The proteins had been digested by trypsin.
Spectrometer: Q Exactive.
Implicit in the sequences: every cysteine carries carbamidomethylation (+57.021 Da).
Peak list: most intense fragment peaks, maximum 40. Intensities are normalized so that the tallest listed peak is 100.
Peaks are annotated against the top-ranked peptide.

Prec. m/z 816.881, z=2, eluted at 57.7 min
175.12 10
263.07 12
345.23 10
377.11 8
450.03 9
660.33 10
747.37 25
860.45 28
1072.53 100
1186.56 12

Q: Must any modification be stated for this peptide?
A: Yes. Modification entry: oxidation on M3.

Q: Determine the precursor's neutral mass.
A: The neutral mass is 1631.747 Da, from (m/z − 1.00728) × 2.

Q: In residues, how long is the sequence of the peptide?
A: Peptide length = 15 residues.

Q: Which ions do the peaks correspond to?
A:
y1 175.12
y3 345.23
y6 660.33
y7 747.37
y8 860.45
y10 1072.53
y11 1186.56
int. M(+15.99)D 263.07
int. M(+15.99)DN 377.11

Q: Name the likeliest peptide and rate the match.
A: ALM(+15.99)DNPDLSAEDVAR
Match probability: 99%

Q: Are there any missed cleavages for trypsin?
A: No missed cleavages.